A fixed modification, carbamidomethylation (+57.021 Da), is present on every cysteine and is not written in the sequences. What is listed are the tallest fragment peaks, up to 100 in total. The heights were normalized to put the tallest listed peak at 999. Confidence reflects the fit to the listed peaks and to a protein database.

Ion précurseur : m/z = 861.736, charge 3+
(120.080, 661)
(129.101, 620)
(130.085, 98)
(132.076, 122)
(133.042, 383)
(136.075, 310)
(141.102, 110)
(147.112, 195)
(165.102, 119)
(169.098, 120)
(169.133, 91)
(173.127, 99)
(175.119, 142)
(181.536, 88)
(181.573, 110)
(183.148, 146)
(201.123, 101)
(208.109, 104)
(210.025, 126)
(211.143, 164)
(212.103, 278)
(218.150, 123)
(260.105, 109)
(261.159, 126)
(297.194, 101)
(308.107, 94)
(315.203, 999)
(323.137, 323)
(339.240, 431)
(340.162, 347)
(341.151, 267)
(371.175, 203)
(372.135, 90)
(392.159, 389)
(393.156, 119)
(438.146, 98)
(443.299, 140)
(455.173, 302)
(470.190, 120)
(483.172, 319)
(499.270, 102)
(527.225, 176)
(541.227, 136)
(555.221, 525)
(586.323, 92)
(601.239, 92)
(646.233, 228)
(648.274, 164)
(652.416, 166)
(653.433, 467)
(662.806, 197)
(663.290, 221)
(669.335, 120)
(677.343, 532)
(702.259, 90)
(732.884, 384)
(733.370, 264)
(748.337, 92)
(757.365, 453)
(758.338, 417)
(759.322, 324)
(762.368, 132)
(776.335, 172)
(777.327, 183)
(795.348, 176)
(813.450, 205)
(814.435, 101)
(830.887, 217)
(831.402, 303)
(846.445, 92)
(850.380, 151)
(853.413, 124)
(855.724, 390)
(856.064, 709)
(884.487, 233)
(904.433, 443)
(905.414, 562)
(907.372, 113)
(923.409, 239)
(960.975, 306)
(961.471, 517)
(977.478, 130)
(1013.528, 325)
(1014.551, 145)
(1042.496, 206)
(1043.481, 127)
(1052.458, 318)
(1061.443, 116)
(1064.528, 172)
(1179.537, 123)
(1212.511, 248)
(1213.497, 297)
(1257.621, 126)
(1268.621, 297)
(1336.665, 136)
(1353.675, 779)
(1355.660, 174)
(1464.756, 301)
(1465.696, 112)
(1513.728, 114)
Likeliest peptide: QPNCYLFFCPNEEACPLKPAK (confidence 99%)
Mods: only the fixed ones | Chemical formula: C115H171N29O33S3 | Calculated mass: 2582.1756 Da | Matched intensity: 69% | Bonds covered: 16 of 20 | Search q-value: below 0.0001 | Taxon: Homo sapiens | Order taken from the database: Q1-P2, P10-E12, P16-L17
Ion assignments: y3 (315.203) | y12 (1353.675) | parent-NH3^3 (856.064) | imm F (120.080) | y1-H2O (129.101) | b7-H2O (905.414) | y12^2 (677.343) | y16^2 isotope (961.471) | y6 (653.433) | y13^2 (757.365) | y15^2 (904.433) | internal-PLK (339.240) | b6-H2O (758.338) | parent-H2O^3 (855.724) | imm C(cam) (133.042) | b3 (340.162) | y9 (1013.528) | b6-NH3 (759.322) | b3-NH3 (323.137) | b4-NH3 (483.172) | b8-H2O (1052.458) | imm Y (136.075) | y16^2 (960.975) | internal-FFC (455.173) | b9-NH3 (1213.497) | internal-PN (212.103) | b9-H2O (1212.511) | b7 (923.409) | y8 (884.487) | b5-NH3 (646.233) | y14^2 (830.887) | y17^2 (1042.496) | y7 (813.450) | internal-CPL (371.175) | y1 (147.112) | internal-PNCYLF (795.348) | b6 (776.335) | internal-PL (211.143) | internal-PL-CO (183.148) | y4 (443.299) | y12-NH3 (1336.665) | internal-PNEEA (541.227) | internal-LF (261.159) | y2 (218.150) | y19^2 (1179.537) | internal-PNEE (470.190) | internal-PA (169.098) | y13 (1513.728) | internal-PA-CO (141.102) | b2-H2O (208.109) | internal-CPLK (499.270) | y2-NH3 (201.123) | y3-H2O (297.194) | internal-NCY (438.146) | y1-NH3 (130.085) | internal-FC (308.107) | internal-PNC (372.135)

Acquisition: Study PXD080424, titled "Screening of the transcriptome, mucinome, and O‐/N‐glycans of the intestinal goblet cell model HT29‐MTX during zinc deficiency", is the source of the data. Sample origin: Homo sapiens. The proteins were cleaved with trypsin. MS/MS on Orbitrap Eclipse, fragmentation by HCD.